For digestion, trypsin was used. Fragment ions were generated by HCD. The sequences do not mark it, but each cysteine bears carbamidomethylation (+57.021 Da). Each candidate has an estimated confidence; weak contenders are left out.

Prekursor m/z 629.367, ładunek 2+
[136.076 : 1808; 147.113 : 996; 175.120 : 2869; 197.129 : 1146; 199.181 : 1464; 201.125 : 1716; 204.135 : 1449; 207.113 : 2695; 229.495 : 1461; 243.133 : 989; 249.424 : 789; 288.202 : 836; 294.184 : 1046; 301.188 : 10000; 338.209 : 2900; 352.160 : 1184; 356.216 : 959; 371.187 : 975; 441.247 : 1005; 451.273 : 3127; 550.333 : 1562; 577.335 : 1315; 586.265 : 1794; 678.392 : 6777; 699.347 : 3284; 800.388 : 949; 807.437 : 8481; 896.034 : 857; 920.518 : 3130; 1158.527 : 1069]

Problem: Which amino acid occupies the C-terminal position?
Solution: R, arginine.

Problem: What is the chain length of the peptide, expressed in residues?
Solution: The peptide is 10 residues long.

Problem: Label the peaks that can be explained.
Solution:
ion	m/z
imm(Y)	136.076
y1	175.120
a2	197.129
b2-H2O	207.113
internal-LE	243.133
y2	288.202
b3	338.209
internal-LLE	356.216
y4	550.333
y5	678.392
y6	807.437
y7	920.518

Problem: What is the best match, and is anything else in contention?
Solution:
  [Gln->pyro-Glu]-QILLEQVYIR, probability 99%

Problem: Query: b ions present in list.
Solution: b3.

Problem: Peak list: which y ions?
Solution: y1, y2, y4, y5, y6 and y7.

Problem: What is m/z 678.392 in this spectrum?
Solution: The ion observed at m/z 678.392 is y5. It represents the last 5 residues (QVYIR), charge 1+.